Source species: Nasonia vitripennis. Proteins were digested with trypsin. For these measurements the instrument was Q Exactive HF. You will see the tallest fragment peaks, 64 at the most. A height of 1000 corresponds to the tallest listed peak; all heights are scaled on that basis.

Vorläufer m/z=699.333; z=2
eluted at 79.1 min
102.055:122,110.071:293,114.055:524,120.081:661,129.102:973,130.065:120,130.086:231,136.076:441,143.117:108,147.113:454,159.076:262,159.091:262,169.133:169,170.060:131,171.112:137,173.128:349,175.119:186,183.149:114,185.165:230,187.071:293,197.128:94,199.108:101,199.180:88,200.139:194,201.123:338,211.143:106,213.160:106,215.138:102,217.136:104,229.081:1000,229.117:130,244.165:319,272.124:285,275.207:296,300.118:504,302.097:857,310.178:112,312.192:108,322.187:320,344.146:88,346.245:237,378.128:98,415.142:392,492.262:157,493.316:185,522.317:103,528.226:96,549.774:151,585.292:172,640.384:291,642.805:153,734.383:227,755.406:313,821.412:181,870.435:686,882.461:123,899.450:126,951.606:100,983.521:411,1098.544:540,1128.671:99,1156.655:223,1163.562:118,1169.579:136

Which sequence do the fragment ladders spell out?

Converting the precursor at m/z 699.333 (2+) to neutral mass gives 1396.651 Da.

The y ions, taken from the C-terminus, build up from water plus a proton (19.018):
y1 147.113: +128.095 = K
y2 275.207: +128.094 = K
y3 346.245: +71.038 = A
y4 493.316: +147.071 = F
y5 640.384: +147.068 = F
y6 755.406: +115.022 = D
y7 870.435: +115.029 = D
y8 983.521: +113.086 = L/I
y9 1098.544: +115.023 = D
y10 1169.579: +71.035 = A
Delta (MH+ - last y): 228.08 = possibly M + P, or N + N (order not shown)

Stepping through the b ions from the N-terminus, beginning from a proton (1.007):
b1 114.055: +113.048 = A with the terminal +42.01
b2 229.081: +115.026 = D
b3 300.118: +71.037 = A
b4 415.142: +115.024 = D
b5 528.226: +113.084 = L/I

The peptide that matches is [+42.0106]-ADADLDDFFAKK, with a calculated mass of 1396.651 Da. Note that the steps do not separate L from I.

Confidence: 0.99
Fragment assignments:
ion	m/z
y1	147.113
y2	275.207
y3	346.245
y4	493.316
y5	640.384
y6	755.406
y7	870.435
y8	983.521
y8++	492.262
y9	1098.544
y9++	549.774
y10	1169.579
y10++	585.292
y11++	642.805
b1	114.055
b2	229.081
b3	300.118
b4	415.142
b5	528.226
y1-H2O	129.102
y1-NH3	130.086
a3	272.124
DA-CO internal	159.076
DA internal	187.071
AK internal	200.139
DL-CO internal	201.123
DL internal	229.117
DAD internal	302.097
DLD internal	344.146
DDF internal	378.128
immonium F	120.081